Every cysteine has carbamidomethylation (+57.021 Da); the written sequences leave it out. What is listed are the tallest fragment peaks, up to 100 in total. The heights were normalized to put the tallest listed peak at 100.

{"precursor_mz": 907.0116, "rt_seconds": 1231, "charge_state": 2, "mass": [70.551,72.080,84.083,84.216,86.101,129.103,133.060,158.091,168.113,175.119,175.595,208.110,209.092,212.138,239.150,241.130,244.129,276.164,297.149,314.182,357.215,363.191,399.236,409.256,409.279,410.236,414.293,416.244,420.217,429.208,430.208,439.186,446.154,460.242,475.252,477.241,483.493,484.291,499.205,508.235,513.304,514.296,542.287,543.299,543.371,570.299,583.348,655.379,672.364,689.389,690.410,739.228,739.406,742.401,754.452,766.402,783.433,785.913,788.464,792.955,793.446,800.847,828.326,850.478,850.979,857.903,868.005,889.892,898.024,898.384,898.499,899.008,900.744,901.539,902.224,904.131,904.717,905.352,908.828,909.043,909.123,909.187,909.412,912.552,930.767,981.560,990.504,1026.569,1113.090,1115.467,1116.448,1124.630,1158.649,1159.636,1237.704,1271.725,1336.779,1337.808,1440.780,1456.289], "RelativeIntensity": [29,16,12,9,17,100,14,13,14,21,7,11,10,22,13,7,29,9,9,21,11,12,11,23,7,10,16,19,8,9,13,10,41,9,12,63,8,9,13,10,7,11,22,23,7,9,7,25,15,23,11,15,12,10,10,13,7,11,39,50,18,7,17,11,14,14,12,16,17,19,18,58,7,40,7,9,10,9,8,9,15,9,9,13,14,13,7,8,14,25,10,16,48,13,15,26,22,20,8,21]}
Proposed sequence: LDKGQIQEIVLVGGSTR
ID confidence: firm, 99%
Monoisotopic mass: 1812.0105 Da
Explained intensity: 36%
Backbone bonds with an ion: 14 of 16
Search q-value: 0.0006
Taxon: Equus caballus
Precursor neutral mass: 1812.009 Da
Order not fixed by the main ion series: G4-Q5, G14-S15
What each peak is: 477.241 = y5 | 792.955 = y15^2 | 1158.649 = y11 | 901.539 = y9 | 788.464 = y8 | 1271.725 = y12 | 655.379 = b6 | 689.389 = y7 | 1336.779 = b12 | 542.287 = b5 | 175.119 = y1 | 314.182 = internal KGQ | 898.499 = precursor-NH3^2 | 898.024 = precursor-H2O^2 | 72.080 = imm(V) | 1124.630 = b10 | 1237.704 = b11 | 672.364 = y7-NH3 | 850.979 = y16^2+i | 766.402 = b7-NH3 | 158.091 = y1-NH3 | 357.215 = b3 | 850.478 = y16^2 | 514.296 = a5 | 429.208 = internal DKGQ | 276.164 = y2 | 420.217 = y4 | 783.433 = b7

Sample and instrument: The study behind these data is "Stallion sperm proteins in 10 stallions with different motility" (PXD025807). Sampled organism(s): Equus caballus. Recorded for this sample: material: spermatozoa; method: reversed-phase UHPLC, positive ESI, Q-TOF, auto MS/MS, label-free. The protease used was trypsin. The data were collected using CID fragmentation.